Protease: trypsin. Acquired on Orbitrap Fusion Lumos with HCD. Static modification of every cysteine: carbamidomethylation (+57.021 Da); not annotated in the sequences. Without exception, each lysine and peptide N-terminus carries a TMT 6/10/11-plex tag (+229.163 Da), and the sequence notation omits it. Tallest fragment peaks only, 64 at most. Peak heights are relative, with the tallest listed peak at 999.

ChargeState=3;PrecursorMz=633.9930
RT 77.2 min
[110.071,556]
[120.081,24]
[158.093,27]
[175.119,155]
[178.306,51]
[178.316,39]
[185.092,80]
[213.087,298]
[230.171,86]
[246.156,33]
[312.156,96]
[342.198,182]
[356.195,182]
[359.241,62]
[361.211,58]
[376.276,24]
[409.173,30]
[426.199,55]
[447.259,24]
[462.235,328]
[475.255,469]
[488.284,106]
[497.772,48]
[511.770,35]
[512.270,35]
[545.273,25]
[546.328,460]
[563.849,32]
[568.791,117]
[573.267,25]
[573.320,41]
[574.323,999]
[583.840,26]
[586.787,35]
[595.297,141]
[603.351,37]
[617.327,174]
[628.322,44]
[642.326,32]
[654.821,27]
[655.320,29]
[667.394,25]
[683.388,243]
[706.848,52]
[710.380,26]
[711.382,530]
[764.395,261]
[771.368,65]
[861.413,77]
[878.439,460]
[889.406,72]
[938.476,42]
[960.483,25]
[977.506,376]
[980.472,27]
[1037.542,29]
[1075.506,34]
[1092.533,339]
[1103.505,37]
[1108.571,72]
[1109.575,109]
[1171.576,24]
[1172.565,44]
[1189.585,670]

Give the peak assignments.
175.119: y1 | 246.156: y2 | 359.241: y3 | 488.284: y4 | 617.327: y5 | 764.395: y6 | 878.439: y7 | 977.506: y8 | 1092.533: y9 | 1189.585: y10 | 595.297: y10^2+ | 361.211: b1 | 475.255: b2 | 574.323: b3 | 711.382: b4 | 356.195: b4^2+ | 462.235: b6^2+ | 511.770: b7^2+ | 568.791: b8^2+ | 642.326: b9^2+ | 706.848: b10^2+ | 771.368: b11^2+ | 158.093: y1-17 | 861.413: y7-17 | 960.483: y8-17 | 1075.506: y9-17 | 1171.576: y10-18 | 1172.565: y10-17 | 586.787: y10-17^2+ | 654.821: y11-18^2+ | 655.320: y11-17^2+ | 447.259: a2 | 546.328: a3 | 683.388: a4 | 628.322: prec-17^3+ | 185.092: int PD-28 | 213.087: int PD | 312.156: int PDV | 426.199: int PDVN | 573.267: int PDVNF | 110.071: immonium H | 120.081: immonium F | 230.171: intact tag | 512.270: b7^2+ M+1

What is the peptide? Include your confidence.
MNVHPDVNFEELAR
Estimated confidence: 0.99
Could also be: nothing close

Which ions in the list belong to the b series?
b1, b2, b3, b4, b6, b7, b8, b9, b10 and b11.

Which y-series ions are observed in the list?
y1, y2, y3, y4, y5, y6, y7, y8, y9 and y10.

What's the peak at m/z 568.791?
The peak at m/z 568.791 is b8^2+: the first 8 residues (MNVHPDVN), charge 2+.

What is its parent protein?
26S proteasome regulatory subunit 6A homolog A (RPT5A, Q9SEI2), residues 358 to 371 (other genes whose proteins hold it: 4).